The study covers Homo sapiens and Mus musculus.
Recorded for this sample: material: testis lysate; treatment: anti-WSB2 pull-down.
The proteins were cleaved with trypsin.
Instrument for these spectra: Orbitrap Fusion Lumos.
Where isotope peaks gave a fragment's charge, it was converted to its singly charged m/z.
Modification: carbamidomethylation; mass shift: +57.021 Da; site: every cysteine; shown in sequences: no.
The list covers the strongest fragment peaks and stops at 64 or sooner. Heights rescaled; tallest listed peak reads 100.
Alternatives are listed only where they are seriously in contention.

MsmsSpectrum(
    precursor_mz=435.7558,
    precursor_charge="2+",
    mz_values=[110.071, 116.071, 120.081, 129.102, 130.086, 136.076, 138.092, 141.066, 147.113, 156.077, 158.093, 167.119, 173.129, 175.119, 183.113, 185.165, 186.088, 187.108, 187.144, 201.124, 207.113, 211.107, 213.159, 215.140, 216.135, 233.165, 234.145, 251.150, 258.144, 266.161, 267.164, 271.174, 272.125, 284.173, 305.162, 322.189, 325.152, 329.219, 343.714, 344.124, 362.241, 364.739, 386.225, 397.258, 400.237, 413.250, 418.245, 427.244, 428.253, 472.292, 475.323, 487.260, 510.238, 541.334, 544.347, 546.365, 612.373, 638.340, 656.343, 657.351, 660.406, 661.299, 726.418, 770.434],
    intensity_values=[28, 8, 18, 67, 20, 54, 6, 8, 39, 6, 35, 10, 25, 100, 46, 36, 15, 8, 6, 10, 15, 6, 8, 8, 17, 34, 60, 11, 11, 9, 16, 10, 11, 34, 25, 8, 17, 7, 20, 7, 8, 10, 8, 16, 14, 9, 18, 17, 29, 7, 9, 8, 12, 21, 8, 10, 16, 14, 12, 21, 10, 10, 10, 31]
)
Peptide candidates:
1) (pyro)-EVNALKSK | 75%
What each peak is:
* 129.10 = y(1)-H2O
* 130.09 = y(1)-NH3
* 147.11 = y(1)
* 183.11 = a(2)
* 211.11 = b(2)
* 216.14 = y(2)-H2O
* 234.15 = y(2)
* 322.19 = y(6)-NH3^2
* 325.15 = b(3)
* 329.22 = LKS internal
* 362.24 = y(3)
* 427.24 = prec-NH3^2
* 475.32 = y(4)
* 546.37 = y(5)
* 660.41 = y(6)